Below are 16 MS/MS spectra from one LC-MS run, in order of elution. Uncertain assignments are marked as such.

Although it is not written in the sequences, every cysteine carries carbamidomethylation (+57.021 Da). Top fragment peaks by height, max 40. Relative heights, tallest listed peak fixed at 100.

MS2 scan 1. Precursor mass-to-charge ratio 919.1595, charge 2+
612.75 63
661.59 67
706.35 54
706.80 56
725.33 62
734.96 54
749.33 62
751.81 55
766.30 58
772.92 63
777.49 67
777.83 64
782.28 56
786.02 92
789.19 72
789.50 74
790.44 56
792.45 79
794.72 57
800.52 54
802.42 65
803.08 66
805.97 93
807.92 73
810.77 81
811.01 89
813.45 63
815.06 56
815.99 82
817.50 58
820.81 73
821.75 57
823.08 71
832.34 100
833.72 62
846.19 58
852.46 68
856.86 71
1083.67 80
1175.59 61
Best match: unassigned

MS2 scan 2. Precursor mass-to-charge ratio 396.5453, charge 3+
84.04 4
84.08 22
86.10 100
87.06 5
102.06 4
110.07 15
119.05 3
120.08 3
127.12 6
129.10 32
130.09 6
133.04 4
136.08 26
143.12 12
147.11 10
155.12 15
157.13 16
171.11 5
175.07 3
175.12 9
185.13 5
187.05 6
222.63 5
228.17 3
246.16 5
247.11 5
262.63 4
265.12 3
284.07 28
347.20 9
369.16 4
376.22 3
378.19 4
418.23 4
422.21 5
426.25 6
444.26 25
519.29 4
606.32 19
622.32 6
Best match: VKLECNPTAR
How sure: 99%
Other contenders: none in contention
Peaks accounted for:
ion	m/z
immonium E-H2O	84.04
immonium K-NH3	84.08
immonium L/I	86.10
immonium N	87.06
immonium E	102.06
immonium C(cam)	133.04
y(1)	175.12
y(4)(2+)	222.63
b(2)	228.17
y(2)	246.16
y(3)	347.20
y(4)-H2O	426.25
y(4)	444.26

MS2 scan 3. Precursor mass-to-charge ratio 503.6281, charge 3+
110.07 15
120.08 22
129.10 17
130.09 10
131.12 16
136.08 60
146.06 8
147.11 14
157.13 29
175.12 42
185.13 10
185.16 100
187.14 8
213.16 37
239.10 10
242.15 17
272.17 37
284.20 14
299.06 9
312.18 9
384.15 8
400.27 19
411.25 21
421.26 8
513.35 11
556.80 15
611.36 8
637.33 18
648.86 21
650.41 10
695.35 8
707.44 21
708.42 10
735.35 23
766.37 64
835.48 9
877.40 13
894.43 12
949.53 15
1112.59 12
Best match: LVALYNQGHIKPR
How sure: 99%
Other contenders: none in contention
Peaks accounted for:
ion	m/z
immonium H	110.07
immonium Y	136.08
internal-AL-CO	157.13
y(1)	175.12
internal-AL	185.13
a(2)	185.16
b(2)	213.16
y(2)	272.17
b(3)	284.20
y(3)	400.27
y(4)	513.35
y(9)(2+)	556.80
y(11)(2+)	648.86
y(5)	650.41
y(6)	707.44
y(7)	835.48
y(8)	949.53
y(9)	1112.59
Probably co-isolated: IQESEVFR/2 at m/z 504.26, with b(2) 242.15, y(3) 421.26, y(5) 637.33, y(6) 766.37, y(7) 894.43

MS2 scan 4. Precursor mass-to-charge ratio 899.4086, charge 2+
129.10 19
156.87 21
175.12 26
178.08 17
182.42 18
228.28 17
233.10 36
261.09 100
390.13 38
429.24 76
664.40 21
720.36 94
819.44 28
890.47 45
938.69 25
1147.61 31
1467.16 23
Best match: MEETCGSIAVYQGPQK
How sure: 90%
Other contenders: none in contention
Peaks accounted for:
ion	m/z
y(1)-H2O	129.10
a(2)	233.10
b(2)	261.09
b(3)	390.13
y(4)	429.24
y(6)	720.36
y(7)	819.44
y(8)	890.47
y(11)	1147.61

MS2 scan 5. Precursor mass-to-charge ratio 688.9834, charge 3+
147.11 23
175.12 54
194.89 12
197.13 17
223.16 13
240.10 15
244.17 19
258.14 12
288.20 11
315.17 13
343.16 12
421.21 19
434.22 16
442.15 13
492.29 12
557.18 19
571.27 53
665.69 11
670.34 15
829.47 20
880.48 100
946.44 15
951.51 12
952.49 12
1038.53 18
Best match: GDIGQPNDDDSAPLVHCVR
How sure: 90%
Other contenders: none in contention
Peaks accounted for:
ion	m/z
y(1)	175.12
a(3)	258.14
a(4)	315.17
b(4)	343.16
y(3)	434.22
internal-PNDD	442.15
internal-PNDDD	557.18
y(4)	571.27
y(5)	670.34
y(7)	880.48
y(8)	951.51

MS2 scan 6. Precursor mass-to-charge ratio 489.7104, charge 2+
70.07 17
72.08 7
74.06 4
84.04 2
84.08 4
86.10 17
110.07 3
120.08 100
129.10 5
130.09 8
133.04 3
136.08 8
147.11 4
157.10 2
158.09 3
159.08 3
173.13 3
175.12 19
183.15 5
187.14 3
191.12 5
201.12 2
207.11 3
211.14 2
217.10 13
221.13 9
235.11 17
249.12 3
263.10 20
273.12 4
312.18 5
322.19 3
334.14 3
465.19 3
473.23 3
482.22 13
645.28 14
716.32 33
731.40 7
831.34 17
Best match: FDAYCFR
How sure: 99%
Other contenders: none in contention
Peaks accounted for:
ion	m/z
immonium F	120.08
immonium C(cam)	133.04
immonium Y	136.08
y(1)-NH3	158.09
y(1)	175.12
a(2)	235.11
b(2)	263.10
y(2)	322.19
b(3)	334.14
y(3)-NH3	465.19
y(3)	482.22
y(4)	645.28
y(5)	716.32
y(6)	831.34

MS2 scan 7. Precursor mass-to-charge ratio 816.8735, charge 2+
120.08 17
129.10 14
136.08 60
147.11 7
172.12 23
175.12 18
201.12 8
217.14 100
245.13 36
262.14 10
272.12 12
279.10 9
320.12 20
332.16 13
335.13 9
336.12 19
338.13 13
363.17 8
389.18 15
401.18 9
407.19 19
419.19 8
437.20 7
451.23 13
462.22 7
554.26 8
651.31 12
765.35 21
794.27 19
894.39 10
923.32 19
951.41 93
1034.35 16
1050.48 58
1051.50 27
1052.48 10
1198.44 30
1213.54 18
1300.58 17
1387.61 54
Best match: no reliable match

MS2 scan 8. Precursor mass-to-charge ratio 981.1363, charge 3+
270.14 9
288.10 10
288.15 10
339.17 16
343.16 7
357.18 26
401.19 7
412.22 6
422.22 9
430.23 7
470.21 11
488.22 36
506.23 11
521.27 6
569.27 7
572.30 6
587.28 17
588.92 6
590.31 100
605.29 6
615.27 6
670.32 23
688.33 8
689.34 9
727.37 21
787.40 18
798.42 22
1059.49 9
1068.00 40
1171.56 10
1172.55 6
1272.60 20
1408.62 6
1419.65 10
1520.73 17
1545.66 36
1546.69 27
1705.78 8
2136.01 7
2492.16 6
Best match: no peptide assigned

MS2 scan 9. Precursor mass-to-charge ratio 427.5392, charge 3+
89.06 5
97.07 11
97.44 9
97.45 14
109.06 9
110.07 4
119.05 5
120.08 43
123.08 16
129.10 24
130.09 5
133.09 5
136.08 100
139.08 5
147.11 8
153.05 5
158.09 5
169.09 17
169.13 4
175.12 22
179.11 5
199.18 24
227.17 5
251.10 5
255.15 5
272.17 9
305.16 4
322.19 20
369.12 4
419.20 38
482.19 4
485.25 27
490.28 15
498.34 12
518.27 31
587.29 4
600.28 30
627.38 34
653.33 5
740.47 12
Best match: FRDVYDYFR
How sure: 99%
Other contenders: none in contention
Peaks accounted for:
ion	m/z
immonium F	120.08
immonium Y	136.08
y(1)-NH3	158.09
y(1)	175.12
y(2)	322.19
b(3)	419.20
y(3)	485.25
a(4)	490.28
b(4)	518.27
y(4)	600.28

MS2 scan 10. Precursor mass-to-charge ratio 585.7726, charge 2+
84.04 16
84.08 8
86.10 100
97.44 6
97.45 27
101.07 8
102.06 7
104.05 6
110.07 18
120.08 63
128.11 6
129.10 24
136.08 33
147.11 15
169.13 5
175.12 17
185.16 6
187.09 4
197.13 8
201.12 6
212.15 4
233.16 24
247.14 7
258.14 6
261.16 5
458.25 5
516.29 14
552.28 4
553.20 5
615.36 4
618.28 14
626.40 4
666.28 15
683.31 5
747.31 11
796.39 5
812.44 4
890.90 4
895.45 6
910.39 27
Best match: FLYECPWR
How sure: 85%
Other contenders: none in contention
Peaks accounted for:
ion	m/z
immonium E-H2O	84.04
immonium L/I	86.10
immonium E	102.06
immonium F	120.08
immonium Y	136.08
y(1)	175.12
a(2)	233.16
b(2)	261.16
y(3)	458.25
y(4)	618.28
y(6)	910.39

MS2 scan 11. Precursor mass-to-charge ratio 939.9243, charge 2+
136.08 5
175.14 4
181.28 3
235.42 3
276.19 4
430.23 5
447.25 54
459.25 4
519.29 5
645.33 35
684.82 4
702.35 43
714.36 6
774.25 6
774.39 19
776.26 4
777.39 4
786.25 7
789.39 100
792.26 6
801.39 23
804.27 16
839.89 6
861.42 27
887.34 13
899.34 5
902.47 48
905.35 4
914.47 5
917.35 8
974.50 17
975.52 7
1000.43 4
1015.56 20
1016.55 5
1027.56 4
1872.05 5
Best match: no peptide assigned

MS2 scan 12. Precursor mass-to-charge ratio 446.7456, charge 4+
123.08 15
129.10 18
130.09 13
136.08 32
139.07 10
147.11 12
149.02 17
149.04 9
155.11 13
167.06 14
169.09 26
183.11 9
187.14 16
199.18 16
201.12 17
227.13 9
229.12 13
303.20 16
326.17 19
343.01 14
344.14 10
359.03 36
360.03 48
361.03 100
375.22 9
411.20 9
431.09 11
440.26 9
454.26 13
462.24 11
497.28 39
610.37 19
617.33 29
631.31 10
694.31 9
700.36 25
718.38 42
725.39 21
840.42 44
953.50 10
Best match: KPIDYTILDDIGHGVK
How sure: 99%
Other contenders: none in contention
Peaks accounted for:
ion	m/z
y(1)-H2O	129.10
y(1)-NH3	130.09
immonium Y	136.08
y(1)	147.11
y(3)	303.20
internal-PID	326.17
internal-LDD	344.14
y(4)	440.26
b(4)	454.26
y(5)	497.28
y(6)	610.37
b(5)	617.33
b(6)-H2O	700.36
b(6)	718.38
y(7)	725.39
y(8)	840.42
y(9)	953.50

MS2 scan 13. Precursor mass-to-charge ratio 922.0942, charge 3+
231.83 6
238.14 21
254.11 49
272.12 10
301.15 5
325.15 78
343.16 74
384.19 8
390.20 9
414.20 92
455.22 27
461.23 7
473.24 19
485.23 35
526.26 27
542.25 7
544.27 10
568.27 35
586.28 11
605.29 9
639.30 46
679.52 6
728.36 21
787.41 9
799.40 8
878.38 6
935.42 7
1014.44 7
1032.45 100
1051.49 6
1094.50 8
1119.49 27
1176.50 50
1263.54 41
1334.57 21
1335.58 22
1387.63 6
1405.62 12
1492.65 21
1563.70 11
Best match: no reliable match

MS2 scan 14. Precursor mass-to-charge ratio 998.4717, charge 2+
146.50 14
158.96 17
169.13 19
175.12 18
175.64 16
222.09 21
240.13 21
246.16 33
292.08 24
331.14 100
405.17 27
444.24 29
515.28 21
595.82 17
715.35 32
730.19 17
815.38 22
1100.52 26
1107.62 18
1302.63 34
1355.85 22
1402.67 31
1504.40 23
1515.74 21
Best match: no confident match

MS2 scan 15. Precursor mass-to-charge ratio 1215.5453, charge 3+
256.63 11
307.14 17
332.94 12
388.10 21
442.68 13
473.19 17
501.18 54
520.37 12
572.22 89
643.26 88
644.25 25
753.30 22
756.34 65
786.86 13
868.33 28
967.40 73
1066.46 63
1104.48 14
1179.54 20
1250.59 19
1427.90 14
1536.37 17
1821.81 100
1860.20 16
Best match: no confident match

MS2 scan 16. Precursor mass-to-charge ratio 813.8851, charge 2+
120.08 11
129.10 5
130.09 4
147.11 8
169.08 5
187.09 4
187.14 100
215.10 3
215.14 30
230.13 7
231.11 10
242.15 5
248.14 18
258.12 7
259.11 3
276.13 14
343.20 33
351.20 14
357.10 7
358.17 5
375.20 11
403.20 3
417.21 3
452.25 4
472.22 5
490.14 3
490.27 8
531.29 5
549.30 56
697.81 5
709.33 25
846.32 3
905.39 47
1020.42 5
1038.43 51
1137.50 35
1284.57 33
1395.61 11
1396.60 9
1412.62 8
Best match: unknown

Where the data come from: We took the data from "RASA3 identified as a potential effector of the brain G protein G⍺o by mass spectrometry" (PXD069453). Source species: Mus musculus. Sample details: material: whole brain lysate immunoprecipitate; treatment: anti-Gαo IP, GTPγS; dose: 100 µM nucleotide; extract: gel plug in-gel tryptic digest. The peptides come from proteins digested with trypsin. The instrument was Q Exactive Plus, and the fragmentation method was HCD.